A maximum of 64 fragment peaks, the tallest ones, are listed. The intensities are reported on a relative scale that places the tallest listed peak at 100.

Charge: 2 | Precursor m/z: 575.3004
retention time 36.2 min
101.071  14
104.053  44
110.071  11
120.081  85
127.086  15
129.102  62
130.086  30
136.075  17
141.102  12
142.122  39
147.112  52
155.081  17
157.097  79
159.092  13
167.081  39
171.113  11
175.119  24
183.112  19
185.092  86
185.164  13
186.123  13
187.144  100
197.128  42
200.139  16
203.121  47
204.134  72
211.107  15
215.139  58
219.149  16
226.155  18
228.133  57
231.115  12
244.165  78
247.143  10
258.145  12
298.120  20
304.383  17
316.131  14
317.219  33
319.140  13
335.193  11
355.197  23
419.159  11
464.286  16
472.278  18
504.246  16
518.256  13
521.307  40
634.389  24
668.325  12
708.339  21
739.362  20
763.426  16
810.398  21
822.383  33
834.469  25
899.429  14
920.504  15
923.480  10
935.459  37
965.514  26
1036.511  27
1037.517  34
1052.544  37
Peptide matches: {"PSMAEIGFIGK": "99%"}
Elemental formula: C52H84N12O15S; Share of listed intensity explained: 46%; Backbone bonds with an ion: 10 of 10; Neutral mass: 1148.586 Da
Peak annotations: 147.11 y1 +K, 204.13 y2 +G, 317.22 y3 +I, 464.29 y4 +F, 521.31 y5 +G, 634.39 y6 +I, 763.43 y7 +E, 834.47 y8 +A, 965.51 y9 +M, 1052.54 y10 +S, 185.09 b2 +PS, 316.13 b3 +M, 129.10 y1-H2O, 130.09 y1-NH3, 186.12 y2-H2O, 518.26 y10-NH3(2+), 167.08 b2-H2O, 298.12 b3-H2O, 157.10 a2, 171.11 IG internal, 419.16 SMAE internal, 104.05 immonium M, 120.08 immonium F

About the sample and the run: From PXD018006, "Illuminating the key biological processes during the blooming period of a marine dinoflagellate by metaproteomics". Source species: Prorocentrum donghaiense. Experimental condition: material: cells (field phytoplankton); setting: coastal sea, dinoflagellate bloom area; extract: tryptic peptides, high-pH reversed-phase fraction. Proteins were subjected to digestion with trypsin. The fragmentation method was HCD, and the measurements were made on Q Exactive HF.